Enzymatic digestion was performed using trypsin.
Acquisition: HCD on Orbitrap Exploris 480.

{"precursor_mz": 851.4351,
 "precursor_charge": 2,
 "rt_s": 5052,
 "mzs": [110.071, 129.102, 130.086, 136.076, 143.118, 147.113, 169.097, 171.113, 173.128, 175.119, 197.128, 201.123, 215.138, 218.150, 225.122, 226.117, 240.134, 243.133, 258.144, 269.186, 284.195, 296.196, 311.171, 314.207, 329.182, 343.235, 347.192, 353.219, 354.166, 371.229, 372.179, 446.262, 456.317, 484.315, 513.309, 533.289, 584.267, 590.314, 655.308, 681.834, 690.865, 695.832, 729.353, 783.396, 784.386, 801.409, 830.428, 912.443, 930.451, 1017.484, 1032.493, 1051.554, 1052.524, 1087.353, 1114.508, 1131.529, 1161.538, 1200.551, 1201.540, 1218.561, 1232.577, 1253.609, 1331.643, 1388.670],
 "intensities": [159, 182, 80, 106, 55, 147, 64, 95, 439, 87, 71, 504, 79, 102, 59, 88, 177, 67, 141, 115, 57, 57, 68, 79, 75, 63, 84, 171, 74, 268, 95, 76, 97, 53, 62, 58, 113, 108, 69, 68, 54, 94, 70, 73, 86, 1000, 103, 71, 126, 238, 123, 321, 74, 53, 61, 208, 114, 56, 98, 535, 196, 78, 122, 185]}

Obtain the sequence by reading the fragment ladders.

Precursor m/z 851.4351 at 2+ works out to 1700.856 Da neutral mass.

y-ion ladder, read starting at the C-terminus, from H2O plus a proton (19.018):
y1 147.113: +128.095 = K
y2 218.150: +71.037 = A
y3 347.192: +129.042 = E
y4 446.262: +99.070 = V
y5 533.289: +87.027 = S
y6 590.314: +57.025 = G
y8 801.409: +211.095 = a mass that would fit N + P
y9 930.451: +129.042 = E
y10 1017.484: +87.033 = S
y11 1131.529: +114.045 = N
y12 1218.561: +87.032 = S
y13 1331.643: +113.082 = L/I
y14 1388.670: +57.027 = G
Last y ion to whole peptide (MH+): 313.19 = a gap that this step does not resolve

In the b series, reading runs from the N-terminus and begins at a proton (1.007):
b2 201.123: +200.116 = a mass that would fit L/I + S, or T + V
b3 314.207: +113.084 = L/I
b4 371.229: +57.022 = G
b5 484.315: +113.086 = L/I

That gives [200.116]LGLSNSE[211.095]GSVEAK; these steps do not settle the rest. Each L may be isoleucine.

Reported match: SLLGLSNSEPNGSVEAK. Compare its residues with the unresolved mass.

SL weighs 200.116, for the gap of 200.116.
PN weighs 211.096, for the gap of 211.095.
Its calculated mass is 1700.858 Da, and the precursor gives 1700.856.

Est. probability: 99%
Peak labels: y(1) +K (147.11); y(2) +A (218.15); y(3) +E (347.19); y(4) +V (446.26); y(5) +S (533.29); y(6) +G (590.31); y(8) +PN (801.41); y(9) +E (930.45); y(10) +S (1017.48); y(11) +N (1131.53); y(12) +S (1218.56); y(13) +L (1331.64); y(14) +G (1388.67); b(2) +SL (201.12); b(3) +L (314.21); b(4) +G (371.23); b(5) +L (484.32); y(1)-H2O (129.10); y(1)-NH3 (130.09); y(3)-H2O (329.18); y(8)-H2O (783.40); y(8)-NH3 (784.39); y(9)-H2O (912.44); y(11)-NH3 (1114.51); y(12)-H2O (1200.55); y(12)-NH3 (1201.54); b(3)-H2O (296.20); b(4)-H2O (353.22); a(2) (173.13); a(4) (343.24); a(5) (456.32); internal LG-CO (143.12); internal LG (171.11); internal GLS-H2O (240.13); internal GLS (258.14); internal LLG (284.20); internal PNGSVE (584.27)